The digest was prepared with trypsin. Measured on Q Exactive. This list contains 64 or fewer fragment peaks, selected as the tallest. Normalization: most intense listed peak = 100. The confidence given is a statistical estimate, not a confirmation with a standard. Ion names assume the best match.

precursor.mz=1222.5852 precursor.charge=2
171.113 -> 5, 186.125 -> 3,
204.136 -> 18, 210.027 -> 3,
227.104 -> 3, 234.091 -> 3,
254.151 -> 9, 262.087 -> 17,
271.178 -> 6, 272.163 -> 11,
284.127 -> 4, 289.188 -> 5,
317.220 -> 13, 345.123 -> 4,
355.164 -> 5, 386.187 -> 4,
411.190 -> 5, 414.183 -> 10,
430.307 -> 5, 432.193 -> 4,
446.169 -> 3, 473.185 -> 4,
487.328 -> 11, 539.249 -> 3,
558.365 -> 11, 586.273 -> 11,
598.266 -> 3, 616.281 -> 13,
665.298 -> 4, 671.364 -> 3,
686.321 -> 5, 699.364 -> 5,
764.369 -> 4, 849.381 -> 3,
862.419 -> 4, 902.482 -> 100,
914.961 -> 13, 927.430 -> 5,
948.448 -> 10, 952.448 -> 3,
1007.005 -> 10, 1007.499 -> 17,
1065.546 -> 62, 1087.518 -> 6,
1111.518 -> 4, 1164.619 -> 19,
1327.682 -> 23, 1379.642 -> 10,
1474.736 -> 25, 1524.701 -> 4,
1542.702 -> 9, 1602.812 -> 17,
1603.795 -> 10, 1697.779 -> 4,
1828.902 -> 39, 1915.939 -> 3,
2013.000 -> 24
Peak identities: 171.113 is b2, 186.125 is y2-H2O, 204.136 is y2, 227.104 is int(PE), 234.091 is int(TC(+57.02)-CO), 254.151 is b3-H2O, 262.087 is int(TC(+57.02)), 272.163 is b3, 284.127 is int(PEG), 317.220 is y3, 345.123 is int(C(+57.02)PS), 355.164 is int(PEGA), 411.190 is int(PSPE), 414.183 is b4-H2O, 430.307 is y4, 432.193 is b4, 473.185 is int(PSC(+57.02)AG), 487.328 is y5, 539.249 is int(PSPEGA), 558.365 is y6, 586.273 is int(PSC(+57.02)AGL), 598.266 is b6-H2O, 616.281 is b6, 665.298 is int(PEGAFY), 902.482 is y9, 914.961 is y17++, 1007.005 is y19++, 1007.499 is y19++ iso1, 1065.546 is y10, 1164.619 is y11, 1327.682 is y12, 1379.642 is b13, 1474.736 is y13, 1524.701 is b14-H2O, 1542.702 is b14, 1602.812 is y15, 1828.902 is y17, 1915.939 is y18, 2013.000 is y19
Hits:
  GITC(+57.02)PSPEGAFYVYPSC(+57.02)AGLIGK (prob. 0.99)
Calculated mass: 2443.1552 Da | Share of listed intensity explained: 87% | Bond coverage: 16 of 22 | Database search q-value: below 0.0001 | Neutral mass: 2443.156 Da | Order taken from the database: G1-I2, P7-E8, G9-A10, P15-C17, G22-K23